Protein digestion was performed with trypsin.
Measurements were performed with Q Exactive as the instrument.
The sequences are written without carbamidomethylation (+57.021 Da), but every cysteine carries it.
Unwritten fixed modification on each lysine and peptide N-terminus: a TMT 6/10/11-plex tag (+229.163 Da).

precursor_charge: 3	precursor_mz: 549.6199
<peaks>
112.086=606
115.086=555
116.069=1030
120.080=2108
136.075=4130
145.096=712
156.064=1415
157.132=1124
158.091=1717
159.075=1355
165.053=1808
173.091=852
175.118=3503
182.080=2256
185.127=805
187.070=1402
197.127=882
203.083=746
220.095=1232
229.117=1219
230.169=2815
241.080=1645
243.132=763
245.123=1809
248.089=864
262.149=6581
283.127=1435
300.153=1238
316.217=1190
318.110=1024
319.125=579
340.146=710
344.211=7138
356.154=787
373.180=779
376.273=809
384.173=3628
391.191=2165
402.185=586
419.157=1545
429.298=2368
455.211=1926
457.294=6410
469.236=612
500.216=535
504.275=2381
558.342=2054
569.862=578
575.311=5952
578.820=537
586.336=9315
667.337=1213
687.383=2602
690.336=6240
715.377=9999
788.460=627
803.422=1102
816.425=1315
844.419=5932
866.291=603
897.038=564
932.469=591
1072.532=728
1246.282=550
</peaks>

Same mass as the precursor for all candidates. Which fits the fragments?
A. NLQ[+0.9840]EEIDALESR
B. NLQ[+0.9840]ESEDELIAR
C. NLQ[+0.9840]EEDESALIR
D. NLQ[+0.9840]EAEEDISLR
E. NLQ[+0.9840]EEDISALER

The answer is A, NLQ[+0.9840]EEIDALESR. Match counts for b and y ions: 14 for A, 6 for B, 8 for C, 6 for D and 10 for E.

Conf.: very strong
Annotated peaks:
112.086  Imm-R-NH3
157.132  int. AL-CO
158.091  y1-NH3
159.075  int. DA-CO
175.118  y1
185.127  int. AL
187.070  int. DA
229.117  int. ID
230.169  tag ion
243.132  int. LQ[+0.9840]
245.123  y2-NH3
262.149  y2
300.153  int. IDA
316.217  a1
344.211  b1
373.180  y3-H2O
391.191  y3
429.298  a2
457.294  b2
504.275  y4
558.342  a3
575.311  y5
586.336  b3
687.383  a4
690.336  y6
715.377  b4
803.422  y7
816.425  a5
844.419  b5
932.469  y8
1072.532  b7